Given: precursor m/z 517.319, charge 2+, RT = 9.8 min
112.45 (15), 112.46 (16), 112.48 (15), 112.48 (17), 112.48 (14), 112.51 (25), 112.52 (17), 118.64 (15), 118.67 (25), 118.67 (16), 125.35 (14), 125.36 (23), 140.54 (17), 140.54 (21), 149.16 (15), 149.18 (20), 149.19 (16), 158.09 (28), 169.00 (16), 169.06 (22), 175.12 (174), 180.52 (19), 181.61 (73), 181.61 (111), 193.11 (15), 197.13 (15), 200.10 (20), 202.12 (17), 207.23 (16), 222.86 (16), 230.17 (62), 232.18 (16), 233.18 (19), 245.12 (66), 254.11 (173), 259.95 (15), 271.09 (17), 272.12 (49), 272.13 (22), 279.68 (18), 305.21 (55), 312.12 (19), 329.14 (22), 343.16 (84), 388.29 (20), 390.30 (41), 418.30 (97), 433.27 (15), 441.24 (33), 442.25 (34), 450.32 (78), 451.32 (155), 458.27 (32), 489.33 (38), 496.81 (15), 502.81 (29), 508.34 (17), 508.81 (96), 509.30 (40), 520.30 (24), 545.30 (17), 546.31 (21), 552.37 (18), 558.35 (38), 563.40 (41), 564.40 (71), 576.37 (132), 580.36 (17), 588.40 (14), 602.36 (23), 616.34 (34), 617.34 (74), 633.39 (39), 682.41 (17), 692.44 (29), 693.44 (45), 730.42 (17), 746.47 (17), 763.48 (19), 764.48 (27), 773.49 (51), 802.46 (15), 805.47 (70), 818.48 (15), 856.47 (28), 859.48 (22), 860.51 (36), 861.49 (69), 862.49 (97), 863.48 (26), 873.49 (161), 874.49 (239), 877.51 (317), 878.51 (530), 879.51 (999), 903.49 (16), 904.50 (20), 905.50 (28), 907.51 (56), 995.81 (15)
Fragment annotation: {"175.12": "y1", "458.27": "y4", "545.30": "y5", "616.34": "y6", "418.30": "b1", "489.33": "b2", "576.37": "b3", "158.09": "y1-NH3", "245.12": "y2-NH3", "441.24": "y4-NH3", "558.35": "b3-H2O", "390.30": "a1", "305.21": "tag ion"}
What it could be:
1. [+304.2071]-IASPVSR [moderate, 80%]
Measured neutral mass: 1032.623 Da

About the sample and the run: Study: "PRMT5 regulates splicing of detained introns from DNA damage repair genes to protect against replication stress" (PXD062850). The sample derives from Homo sapiens. Digestion of the proteins employed trypsin. MS2 spectra: HCD, acquired on Orbitrap Eclipse.